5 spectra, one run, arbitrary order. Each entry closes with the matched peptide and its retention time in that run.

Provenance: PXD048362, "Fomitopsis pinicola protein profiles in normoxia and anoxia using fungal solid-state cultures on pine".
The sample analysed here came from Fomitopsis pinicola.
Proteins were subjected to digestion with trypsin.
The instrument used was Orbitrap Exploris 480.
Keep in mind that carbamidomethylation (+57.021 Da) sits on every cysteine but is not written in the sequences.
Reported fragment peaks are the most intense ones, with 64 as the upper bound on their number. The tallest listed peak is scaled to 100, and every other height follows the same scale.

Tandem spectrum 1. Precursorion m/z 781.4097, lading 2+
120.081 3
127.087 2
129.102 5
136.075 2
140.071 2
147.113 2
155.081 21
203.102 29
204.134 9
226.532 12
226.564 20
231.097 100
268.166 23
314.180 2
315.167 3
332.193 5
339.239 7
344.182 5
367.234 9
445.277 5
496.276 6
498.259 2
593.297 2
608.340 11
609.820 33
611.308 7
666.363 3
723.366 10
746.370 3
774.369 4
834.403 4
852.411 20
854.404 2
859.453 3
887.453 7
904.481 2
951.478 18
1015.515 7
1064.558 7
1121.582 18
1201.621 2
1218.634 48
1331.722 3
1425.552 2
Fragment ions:
  147.113 y1 +K
  204.134 y2 +G
  332.193 y3 +Q
  445.277 y4 +L
  608.340 y5 +Y
  723.366 y6 +D
  852.411 y7 +E
  951.478 y8 +V
  1064.558 y9 +L
  1121.582 y10 +G
  1218.634 y11 +P
  609.820 y11++
  1331.722 y12 +I
  666.363 y12++
  231.097 b2 +TE
  344.182 b3 +I
  498.259 b5 +PG
  129.102 y1-H2O
  314.180 y3-H2O
  315.167 y3-NH3
  834.403 y7-H2O
  203.102 a2
  127.087 PG-CO internal
  155.081 PG internal
  268.166 IPG internal
  367.234 PGLV internal
  496.276 PGLVE internal
  611.308 PGLVED internal
  136.075 Imm-Y
Sequences that fit: {"TEIPGLVEDYLQGK": 0.99}
Recorded at 85.6 min

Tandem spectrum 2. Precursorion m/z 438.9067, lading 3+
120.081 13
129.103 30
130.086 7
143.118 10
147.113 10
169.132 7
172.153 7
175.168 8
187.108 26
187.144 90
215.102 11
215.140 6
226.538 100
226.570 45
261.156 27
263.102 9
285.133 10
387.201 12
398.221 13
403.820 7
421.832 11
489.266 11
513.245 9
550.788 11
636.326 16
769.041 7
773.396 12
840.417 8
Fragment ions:
  147.113 y1 +K
  261.156 y2 +N
  489.266 y4 +ID
  773.396 y6 +HF
  387.201 y6++
  550.788 y9++ +DVL
  215.140 b2 +TL
  129.103 y1-H2O
  130.086 y1-NH3
  187.144 a2
  187.108 DV-CO internal
  215.102 DV internal
  285.133 HF internal
  398.221 LHF internal
  513.245 HFID internal
  120.081 Imm-F
Sequences that fit: {"TLDVLHFIDNK": 0.99}
Recorded at 73.5 min

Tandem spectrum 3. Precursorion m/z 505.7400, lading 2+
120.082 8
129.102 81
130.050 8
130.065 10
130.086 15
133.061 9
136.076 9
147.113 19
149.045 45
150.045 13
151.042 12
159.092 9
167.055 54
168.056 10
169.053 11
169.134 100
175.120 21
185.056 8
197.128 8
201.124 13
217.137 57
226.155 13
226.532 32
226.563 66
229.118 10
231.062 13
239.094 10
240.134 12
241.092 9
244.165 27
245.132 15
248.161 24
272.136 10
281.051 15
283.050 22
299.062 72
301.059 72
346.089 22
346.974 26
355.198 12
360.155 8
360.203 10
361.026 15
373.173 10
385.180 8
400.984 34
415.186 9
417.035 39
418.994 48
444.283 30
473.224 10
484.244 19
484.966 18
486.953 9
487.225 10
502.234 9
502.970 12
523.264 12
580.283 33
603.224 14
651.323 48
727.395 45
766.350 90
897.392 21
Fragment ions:
  175.120 y1 +R
  360.203 y3 +AN
  523.264 y4 +Y
  580.283 y5 +G
  651.323 y6 +A
  766.350 y7 +D
  897.392 y8 +M
  245.132 b2 +LM
  272.136 y2-NH3
  217.137 a2
  136.076 Imm-Y
Sequences that fit: {"LMDAGYANR": 0.99}
Recorded at 24.2 min

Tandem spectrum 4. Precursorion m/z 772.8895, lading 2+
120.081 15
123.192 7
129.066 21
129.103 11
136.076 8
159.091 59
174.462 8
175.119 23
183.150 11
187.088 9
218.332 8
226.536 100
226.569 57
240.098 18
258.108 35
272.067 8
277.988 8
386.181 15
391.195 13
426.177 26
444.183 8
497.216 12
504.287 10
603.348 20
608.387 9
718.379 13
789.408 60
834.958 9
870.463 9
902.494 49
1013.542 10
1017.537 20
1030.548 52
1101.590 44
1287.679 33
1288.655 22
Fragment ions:
  175.119 y1 +R
  391.195 y3 +SE
  504.287 y4 +I
  603.348 y5 +V
  718.379 y6 +D
  789.408 y7 +A
  902.494 y8 +I
  1030.548 y9 +Q
  1101.590 y10 +A
  1287.679 y11 +W
  258.108 b2 +EQ
  444.183 b3 +W
  1013.542 y9-NH3
  240.098 b2-H2O
  426.177 b3-H2O
  497.216 b4-H2O
  386.181 QWA internal
  159.091 Imm-W
Sequences that fit: {"EQWAQIADVISER": 0.99}
Recorded at 79.0 min

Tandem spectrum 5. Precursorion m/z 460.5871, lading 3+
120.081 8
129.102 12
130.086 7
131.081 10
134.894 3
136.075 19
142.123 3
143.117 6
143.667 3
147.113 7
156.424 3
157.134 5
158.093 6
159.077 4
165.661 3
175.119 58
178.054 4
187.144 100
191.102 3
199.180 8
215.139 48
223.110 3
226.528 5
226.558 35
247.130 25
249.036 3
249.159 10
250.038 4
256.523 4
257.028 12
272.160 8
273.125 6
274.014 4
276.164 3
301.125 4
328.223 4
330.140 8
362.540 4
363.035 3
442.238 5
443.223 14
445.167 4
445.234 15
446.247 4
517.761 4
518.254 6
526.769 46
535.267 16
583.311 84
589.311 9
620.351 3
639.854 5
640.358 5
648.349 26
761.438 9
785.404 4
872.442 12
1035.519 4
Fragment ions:
  175.119 y1 +R
  589.311 y5
  445.234 y8++ +SGR
  526.769 y9++ +Y
  583.311 y10++ +I
  639.854 y11++ +L
  215.139 b2 +TL
  328.223 b3 +I
  158.093 y1-NH3
  785.404 y7-NH3
  872.442 y8-NH3
  517.761 y9-H2O++
  518.254 y9-NH3++
  187.144 a2
  136.075 Imm-Y
  640.358 y11++ 13C
Sequences that fit: {"TLIYSGRPMSVR": 0.99}
Recorded at 35.6 min